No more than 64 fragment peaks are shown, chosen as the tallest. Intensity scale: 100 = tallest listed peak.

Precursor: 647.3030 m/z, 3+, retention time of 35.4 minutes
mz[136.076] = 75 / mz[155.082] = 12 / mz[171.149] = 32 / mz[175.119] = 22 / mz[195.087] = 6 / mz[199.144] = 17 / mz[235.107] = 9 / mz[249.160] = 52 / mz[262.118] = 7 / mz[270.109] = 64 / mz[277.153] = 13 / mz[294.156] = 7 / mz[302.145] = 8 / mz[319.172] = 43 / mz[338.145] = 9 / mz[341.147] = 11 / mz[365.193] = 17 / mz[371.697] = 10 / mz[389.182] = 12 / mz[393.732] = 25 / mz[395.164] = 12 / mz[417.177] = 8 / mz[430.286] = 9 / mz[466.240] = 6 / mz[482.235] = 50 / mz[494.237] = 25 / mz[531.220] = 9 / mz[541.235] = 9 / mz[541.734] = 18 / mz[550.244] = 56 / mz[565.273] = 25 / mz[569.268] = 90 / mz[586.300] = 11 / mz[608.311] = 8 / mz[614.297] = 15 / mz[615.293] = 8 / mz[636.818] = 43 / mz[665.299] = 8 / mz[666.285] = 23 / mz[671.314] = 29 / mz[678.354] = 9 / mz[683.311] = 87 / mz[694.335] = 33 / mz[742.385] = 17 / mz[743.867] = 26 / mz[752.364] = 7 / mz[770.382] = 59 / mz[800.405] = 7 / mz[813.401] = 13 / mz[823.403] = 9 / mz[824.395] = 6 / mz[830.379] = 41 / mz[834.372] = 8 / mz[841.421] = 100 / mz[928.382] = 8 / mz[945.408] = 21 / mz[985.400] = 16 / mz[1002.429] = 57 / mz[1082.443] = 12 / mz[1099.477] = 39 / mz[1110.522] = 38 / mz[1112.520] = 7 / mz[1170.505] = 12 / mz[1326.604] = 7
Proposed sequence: YLAEHGVAPGDFNSYGSR - very high, 99%
Elemental formula: C86H122N24O28
Theoretical neutral mass: 1938.8860 Da
Precursor mass error: +0.6 ppm
Intensity explained: 77%
Cleavages seen: 13 of 17
Protein match: Aconitate hydratase A (acnA, Q0RP21)
Measured neutral mass: 1938.887 Da
Order taken from the database: Y1-L2, A3-H5, G16-S17
Peaks accounted for: Imm-Y 136.076 | internal PG 155.082 | y(1) 175.119 | internal HG 195.087 | a(2) 249.160 | internal FN 262.118 | internal PGD 270.109 | b(2) 277.153 | internal HGV 294.156 | y(3)-NH3 302.145 | y(3) 319.172 | internal AEH 338.145 | internal APGD 341.147 | internal HGVA 365.193 | internal AEHG 395.164 | internal PGDF 417.177 | y(4) 482.235 | internal PGDFN 531.220 | y(10)-H2O²⁺ 541.235 | y(10)-NH3²⁺ 541.734 | y(10)²⁺ 550.244 | y(5) 569.268 | a(5) 586.300 | b(5) 614.297 | y(6)-H2O 665.299 | y(6)-NH3 666.285 | b(6) 671.314 | y(6) 683.311 | a(7) 742.385 | b(7) 770.382 | b(8)-H2O 823.403 | y(7) 830.379 | b(8) 841.421 | y(8)-NH3 928.382 | y(8) 945.408 | y(9)-NH3 985.400 | y(9) 1002.429 | y(10)-NH3 1082.443 | y(10) 1099.477 | b(11) 1110.522 | y(13) 1326.604

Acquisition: The sample originates from Frankia alni ACN14a. Recorded for this sample: strain: ACN14a. Peptides were produced with trypsin as the protease. Which instrument? Q Exactive.